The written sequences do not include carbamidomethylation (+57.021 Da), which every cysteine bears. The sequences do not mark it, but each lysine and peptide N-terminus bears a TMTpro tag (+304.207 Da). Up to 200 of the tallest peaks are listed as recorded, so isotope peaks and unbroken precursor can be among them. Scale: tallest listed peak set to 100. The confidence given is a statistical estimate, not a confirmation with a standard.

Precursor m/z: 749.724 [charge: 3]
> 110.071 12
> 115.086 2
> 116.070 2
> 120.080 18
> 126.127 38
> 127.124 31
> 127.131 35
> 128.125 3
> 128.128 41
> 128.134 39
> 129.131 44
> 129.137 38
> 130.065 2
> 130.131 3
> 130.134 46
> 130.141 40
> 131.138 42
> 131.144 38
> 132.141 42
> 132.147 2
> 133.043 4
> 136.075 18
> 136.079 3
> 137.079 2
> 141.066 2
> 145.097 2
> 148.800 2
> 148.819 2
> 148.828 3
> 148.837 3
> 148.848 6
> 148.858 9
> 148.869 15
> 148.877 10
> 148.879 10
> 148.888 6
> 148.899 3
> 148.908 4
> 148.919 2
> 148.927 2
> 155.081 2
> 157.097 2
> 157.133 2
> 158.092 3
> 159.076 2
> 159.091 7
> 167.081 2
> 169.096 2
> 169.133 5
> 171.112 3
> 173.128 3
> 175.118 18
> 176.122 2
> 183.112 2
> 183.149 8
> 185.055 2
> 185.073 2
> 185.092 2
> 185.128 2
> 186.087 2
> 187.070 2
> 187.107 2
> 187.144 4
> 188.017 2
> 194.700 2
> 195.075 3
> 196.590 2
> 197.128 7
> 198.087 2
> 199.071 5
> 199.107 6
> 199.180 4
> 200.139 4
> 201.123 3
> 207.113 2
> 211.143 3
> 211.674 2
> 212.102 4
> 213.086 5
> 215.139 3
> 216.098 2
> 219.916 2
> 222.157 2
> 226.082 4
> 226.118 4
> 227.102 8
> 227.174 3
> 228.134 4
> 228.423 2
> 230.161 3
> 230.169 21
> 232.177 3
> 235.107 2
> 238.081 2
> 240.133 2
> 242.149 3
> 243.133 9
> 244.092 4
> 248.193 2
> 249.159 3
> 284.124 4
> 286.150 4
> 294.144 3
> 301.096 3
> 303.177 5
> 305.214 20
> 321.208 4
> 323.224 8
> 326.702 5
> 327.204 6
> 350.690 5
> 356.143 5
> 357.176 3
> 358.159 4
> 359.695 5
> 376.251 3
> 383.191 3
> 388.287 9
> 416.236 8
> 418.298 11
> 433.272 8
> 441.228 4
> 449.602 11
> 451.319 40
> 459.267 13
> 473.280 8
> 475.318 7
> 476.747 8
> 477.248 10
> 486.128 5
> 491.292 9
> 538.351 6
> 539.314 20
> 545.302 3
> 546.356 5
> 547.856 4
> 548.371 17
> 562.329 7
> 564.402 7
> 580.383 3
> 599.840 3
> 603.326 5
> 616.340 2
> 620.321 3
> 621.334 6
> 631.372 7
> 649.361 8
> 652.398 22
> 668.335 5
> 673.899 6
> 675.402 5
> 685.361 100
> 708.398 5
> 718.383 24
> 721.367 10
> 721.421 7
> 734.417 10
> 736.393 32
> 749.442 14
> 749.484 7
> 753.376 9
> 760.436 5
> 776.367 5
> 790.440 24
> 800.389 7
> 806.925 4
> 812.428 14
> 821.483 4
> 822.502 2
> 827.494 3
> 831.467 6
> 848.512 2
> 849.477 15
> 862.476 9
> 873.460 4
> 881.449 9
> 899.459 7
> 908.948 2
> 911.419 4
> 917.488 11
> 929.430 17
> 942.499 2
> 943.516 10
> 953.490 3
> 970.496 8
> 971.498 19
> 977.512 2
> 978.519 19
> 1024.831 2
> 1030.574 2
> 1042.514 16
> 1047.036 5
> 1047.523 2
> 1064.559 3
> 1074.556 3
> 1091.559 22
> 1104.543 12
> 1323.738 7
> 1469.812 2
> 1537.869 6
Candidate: WASSLENLLEDPEGVQR [confident, 99%]
Mods: only the fixed ones | Share of listed intensity explained: 48% | From protein: Regulator of G-protein signaling 10 (Rgs10, Q9CQE5) | Protein positions: 38-54 | Order not shown by the fragments: N7-L8, P12-E13, G14-V15
Fragment annotation: 175.118 y1+, 303.177 y2+, 459.267 y4+, 685.361 y6+, 800.389 y7+, 929.430 y8+, 1042.514 y9+, 491.292 b1+, 562.329 b2+, 649.361 b3+, 736.393 b4+, 849.477 b5+, 978.519 b6+, 158.092 y1-NH3+, 286.150 y2-NH3+, 668.335 y6-NH3+, 911.419 y8-H2O+, 718.383 b4-H2O+, 831.467 b5-H2O+, 1074.556 b7-H2O+, 708.398 a4+, 821.483 a5+, 284.124 PEG internal, 357.176 LEN internal, 358.159 LED internal, 383.191 PEGV internal, 159.091 imm(W), 305.214 intact tag, 126.127 reporter ion, 127.124 reporter ion, 127.131 reporter ion, 128.125 reporter ion, 128.128 reporter ion, 128.134 reporter ion, 129.131 reporter ion, 129.137 reporter ion, 130.131 reporter ion, 130.134 reporter ion, 130.141 reporter ion, 131.138 reporter ion, 131.144 reporter ion, 132.141 reporter ion, 132.147 reporter ion, 176.122 y1+ isotope

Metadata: Sample species: Mus musculus. Enzyme used for proteolysis: trypsin. Measurements were performed with Orbitrap Fusion Lumos as the instrument.